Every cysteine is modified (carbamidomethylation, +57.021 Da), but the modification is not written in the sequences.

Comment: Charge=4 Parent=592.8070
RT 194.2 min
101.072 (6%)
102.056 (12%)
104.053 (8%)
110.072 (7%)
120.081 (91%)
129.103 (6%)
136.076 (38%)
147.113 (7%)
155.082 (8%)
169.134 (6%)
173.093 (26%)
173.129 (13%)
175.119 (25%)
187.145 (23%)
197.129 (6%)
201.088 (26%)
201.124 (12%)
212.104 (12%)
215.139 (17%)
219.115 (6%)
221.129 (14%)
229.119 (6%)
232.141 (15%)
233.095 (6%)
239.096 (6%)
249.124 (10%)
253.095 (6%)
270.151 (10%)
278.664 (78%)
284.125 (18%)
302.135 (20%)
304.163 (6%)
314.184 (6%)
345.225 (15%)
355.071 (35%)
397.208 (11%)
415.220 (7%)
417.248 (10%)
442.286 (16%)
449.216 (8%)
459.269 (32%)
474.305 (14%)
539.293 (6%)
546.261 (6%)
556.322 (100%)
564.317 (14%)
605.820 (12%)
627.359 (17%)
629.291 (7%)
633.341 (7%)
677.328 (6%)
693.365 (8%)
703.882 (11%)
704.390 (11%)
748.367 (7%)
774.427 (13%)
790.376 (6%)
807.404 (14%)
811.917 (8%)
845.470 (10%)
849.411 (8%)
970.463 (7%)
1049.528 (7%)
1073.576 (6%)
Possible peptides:
- AETLMTVTDPVHDIAFAPNLGR | 99%
Modified residues: none; Formula: C104H166N28O33S; Calculated monoisotopic mass: 2367.1893 Da; Error: +4.1 ppm; Species: Homo sapiens; Observed mass: 2367.199 Da; Order not shown by the fragments: A1-E2, T6-V7, T8-D9, P10-V11, D13-I14
Fragment annotation:
- Imm-E, 102.056
- Imm-M, 104.053
- Imm-H, 110.072
- Imm-F, 120.081
- int. PV-CO, 169.134
- a2, 173.093
- int. TV-CO, 173.129
- y1, 175.119
- int. TL-CO, 187.145
- int. PV, 197.129
- b2, 201.088
- int. TV, 201.124
- int. PN, 212.104
- int. TL, 215.139
- int. AF, 219.115
- int. DI, 229.119
- y2, 232.141
- int. MT, 233.095
- int. HD, 253.095
- y5-NH3++, 270.151
- y5++, 278.664
- b3-H2O, 284.125
- b3, 302.135
- y6++, 314.184
- y3, 345.225
- b4-H2O, 397.208
- b4, 415.220
- int. DPVH, 449.216
- y4, 459.269
- y5-NH3, 539.293
- b5, 546.261
- y5, 556.322
- y11++, 605.820
- y6, 627.359
- int. PVHDIA, 633.341
- y13++, 703.882
- y13++ isotope, 704.390
- y7, 774.427
- y15++, 811.917
- y8, 845.470
- y10, 1073.576

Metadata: The biological source of the sample is Homo sapiens. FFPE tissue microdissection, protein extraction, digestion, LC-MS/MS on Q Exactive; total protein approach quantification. Sample conditions: material: colorectal tissue, microdissected cells (FFPE); clinical group: adenoma. Protein cleavage by trypsin. Acquired with HCD fragmentation.